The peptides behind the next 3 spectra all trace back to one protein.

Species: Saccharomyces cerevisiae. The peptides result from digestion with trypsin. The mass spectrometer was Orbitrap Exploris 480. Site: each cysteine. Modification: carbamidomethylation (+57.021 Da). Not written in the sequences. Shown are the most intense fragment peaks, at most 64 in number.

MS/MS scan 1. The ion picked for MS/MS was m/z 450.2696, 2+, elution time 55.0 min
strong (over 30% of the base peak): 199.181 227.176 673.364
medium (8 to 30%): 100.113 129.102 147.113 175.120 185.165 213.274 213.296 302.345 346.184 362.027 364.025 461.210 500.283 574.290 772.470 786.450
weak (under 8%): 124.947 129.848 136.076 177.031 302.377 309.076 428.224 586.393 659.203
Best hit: IIVLDNGR [secure, 99%]
Ions assigned: y1 (175.120), y3 (346.184), y4 (461.210), y5 (574.290), y6 (673.364), y7 (786.450), b2 (227.176), a2 (199.181)

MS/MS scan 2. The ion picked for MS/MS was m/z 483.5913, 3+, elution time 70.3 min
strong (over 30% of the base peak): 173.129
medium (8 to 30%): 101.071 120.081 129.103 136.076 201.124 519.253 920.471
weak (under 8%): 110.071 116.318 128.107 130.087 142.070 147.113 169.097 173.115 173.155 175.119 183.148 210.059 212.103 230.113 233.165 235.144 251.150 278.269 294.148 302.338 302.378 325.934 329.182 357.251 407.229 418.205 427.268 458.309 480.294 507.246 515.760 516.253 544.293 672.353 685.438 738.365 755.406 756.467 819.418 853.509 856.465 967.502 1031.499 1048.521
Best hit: TVSLQTFQHLM(+15.99)K [secure, 99%]
Ions assigned: y1 (147.113), y2 (294.148), y3 (407.229), y4 (544.293), y5 (672.353), y6 (819.418), y7 (920.471), y8 (1048.521), b2 (201.124), y1-H2O (129.103), y1-NH3 (130.087), y4-CH4SO (480.294), y7-CH4SO (856.465), y8-NH3 (1031.499), y8-H2O++ (515.760), y8-NH3++ (516.253), a2 (173.129), QT-H2O internal (212.103), QT internal (230.113), HL internal (251.150), SLQ internal (329.182), immonium Q (101.071), immonium H (110.071), immonium F (120.081)

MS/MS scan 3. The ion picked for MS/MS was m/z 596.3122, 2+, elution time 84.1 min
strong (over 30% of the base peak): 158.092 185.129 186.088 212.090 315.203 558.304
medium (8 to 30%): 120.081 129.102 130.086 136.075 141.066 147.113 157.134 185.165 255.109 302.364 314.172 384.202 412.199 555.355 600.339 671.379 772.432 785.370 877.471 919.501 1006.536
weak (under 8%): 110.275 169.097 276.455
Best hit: NASFTIPAGWK [secure, 99%]
Ions assigned: y1 (147.113), y5 (558.304), y6 (671.379), y7 (772.432), y8 (919.501), y9 (1006.536), b2 (186.088), y1-H2O (129.102), y1-NH3 (130.086), b3-H2O (255.109), b8-NH3 (785.370), a2 (158.092), PA internal (169.097), PAGW internal (412.199), immonium F (120.081)

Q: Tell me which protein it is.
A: Iron-sulfur clusters transporter ATM1, mitochondrial (ATM1, P40416).

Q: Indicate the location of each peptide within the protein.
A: TVSLQTFQHLMK (189-200), NASFTIPAGWK (454-464), IIVLDNGR (642-649).

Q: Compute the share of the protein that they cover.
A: 31 of 690 residues, which is 4%.